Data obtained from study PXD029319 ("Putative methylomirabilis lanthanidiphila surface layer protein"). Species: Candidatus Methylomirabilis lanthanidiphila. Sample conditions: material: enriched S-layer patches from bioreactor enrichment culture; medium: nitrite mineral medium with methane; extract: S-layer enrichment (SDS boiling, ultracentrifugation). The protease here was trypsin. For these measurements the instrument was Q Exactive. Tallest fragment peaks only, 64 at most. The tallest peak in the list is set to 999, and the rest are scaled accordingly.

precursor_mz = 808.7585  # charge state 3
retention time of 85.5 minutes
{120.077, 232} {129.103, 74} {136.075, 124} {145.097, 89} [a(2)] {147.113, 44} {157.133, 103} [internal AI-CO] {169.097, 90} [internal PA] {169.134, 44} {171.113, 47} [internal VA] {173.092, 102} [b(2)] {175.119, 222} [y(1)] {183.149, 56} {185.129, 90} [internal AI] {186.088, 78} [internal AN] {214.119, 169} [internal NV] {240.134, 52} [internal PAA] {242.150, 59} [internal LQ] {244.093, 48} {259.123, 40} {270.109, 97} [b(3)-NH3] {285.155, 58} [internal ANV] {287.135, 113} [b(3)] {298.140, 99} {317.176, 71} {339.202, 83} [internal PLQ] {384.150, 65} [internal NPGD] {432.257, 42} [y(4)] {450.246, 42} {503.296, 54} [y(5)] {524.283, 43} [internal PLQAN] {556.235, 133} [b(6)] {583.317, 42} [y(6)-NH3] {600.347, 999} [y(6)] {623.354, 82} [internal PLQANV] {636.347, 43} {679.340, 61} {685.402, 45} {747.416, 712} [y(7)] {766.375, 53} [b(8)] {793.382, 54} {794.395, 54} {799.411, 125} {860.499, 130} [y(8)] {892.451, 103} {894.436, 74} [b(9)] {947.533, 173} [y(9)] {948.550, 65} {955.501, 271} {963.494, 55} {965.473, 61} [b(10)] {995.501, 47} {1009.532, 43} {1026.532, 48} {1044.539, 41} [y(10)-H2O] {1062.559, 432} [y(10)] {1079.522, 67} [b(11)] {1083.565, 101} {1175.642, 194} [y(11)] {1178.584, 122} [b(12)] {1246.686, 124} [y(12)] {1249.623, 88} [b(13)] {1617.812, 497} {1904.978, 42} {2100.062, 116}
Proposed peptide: TANPGDPLQANVAIDSLFPAASVR
Match probability: 99%
Mods: none
Elemental formula: C106H170N30O35
Precursor mass error: +3.8 ppm
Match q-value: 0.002
Protein: IPTL-CTERM protein sorting domain-containing protein (MELA_00855, A0A564ZIL9)
Taxon: Candidatus Methylomirabilis
Specificity: one end was not made by the enzyme